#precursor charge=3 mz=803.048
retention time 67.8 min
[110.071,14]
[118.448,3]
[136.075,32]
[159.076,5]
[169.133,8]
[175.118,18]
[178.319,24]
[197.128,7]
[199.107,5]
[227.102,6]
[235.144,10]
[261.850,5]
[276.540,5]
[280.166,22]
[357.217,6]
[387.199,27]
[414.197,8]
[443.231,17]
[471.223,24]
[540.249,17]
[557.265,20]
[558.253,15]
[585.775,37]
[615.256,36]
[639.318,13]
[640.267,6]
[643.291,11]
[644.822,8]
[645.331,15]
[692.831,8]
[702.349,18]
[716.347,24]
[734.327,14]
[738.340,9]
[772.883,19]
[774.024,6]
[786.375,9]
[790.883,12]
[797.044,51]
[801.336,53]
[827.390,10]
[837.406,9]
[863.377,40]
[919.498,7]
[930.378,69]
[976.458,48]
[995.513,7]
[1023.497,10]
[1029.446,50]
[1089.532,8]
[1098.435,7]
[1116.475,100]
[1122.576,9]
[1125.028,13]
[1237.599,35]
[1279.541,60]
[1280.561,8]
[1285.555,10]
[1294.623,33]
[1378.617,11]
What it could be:
* SAAC[Nethylmaleimide]NRVPVVDGHLEC[Nethylmaleimide]MSIR [confident, 99%]
Elemental formula: C100H163N31O32S3; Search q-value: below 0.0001; Specificity: one end was not made by the enzyme; Order not shown by the fragments: S1-A2, C4-V7, P8-V9, C16-I19
Marked peaks:
110.071	imm. H
159.076	b2
175.118	y1
414.197	b7++
557.265	y8++
585.775	y9++
643.291	y10++
692.831	y11++
716.347	b13++
734.327	y5
772.883	b14++
790.883	y13++
797.044	p-H2O+++
827.390	b7
837.406	b15++
863.377	y6
976.458	y7
995.513	a9
1023.497	b9
1089.532	y17++
1122.576	b10
1125.028	y18++
1237.599	b11
1285.555	y10
1294.623	b12

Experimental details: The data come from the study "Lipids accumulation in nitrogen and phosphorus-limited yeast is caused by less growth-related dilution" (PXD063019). Species in the dataset: Yarrowia lipolytica and Rhodotorula toruloides. Conditions of this sample: strain: IFO0880; material: cells; method: label-free data-dependent acquisition, Orbitrap Fusion Lumos. Proteolytic enzyme: trypsin. Precursors were fragmented using HCD.